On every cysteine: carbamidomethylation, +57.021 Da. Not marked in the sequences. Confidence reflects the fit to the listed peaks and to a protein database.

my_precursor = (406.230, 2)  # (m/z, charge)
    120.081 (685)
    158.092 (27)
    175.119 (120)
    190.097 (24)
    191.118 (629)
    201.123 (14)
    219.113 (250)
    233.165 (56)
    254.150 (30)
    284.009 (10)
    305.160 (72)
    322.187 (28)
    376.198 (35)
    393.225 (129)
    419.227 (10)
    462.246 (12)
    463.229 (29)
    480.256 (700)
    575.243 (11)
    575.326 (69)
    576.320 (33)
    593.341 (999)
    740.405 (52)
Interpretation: AFLSAFR
Match probability: 0.90
Could also be: nothing close
Modified residues: none | Matched intensity: 96% | From protein: Neuropeptide Y receptor type 2 (NPY2R, P49146) | Protein positions: 335-341 | Organism: Homo sapiens | Neutral mass: 810.445 Da
Fragment assignments:
- 120.08: imm(F)
- 158.09: y1-NH3
- 175.12: y1
- 191.12: a2
- 201.12: internal LS
- 219.11: b2
- 305.16: y2-NH3
- 322.19: y2
- 376.20: y3-NH3
- 393.23: y3
- 419.23: b4
- 462.25: y4-H2O
- 463.23: y4-NH3
- 480.26: y4
- 575.33: y5-H2O
- 593.34: y5
- 740.41: y6

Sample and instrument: The specimen is from Homo sapiens. Proteolytic enzyme: trypsin. For these spectra the fragmentation method was HCD.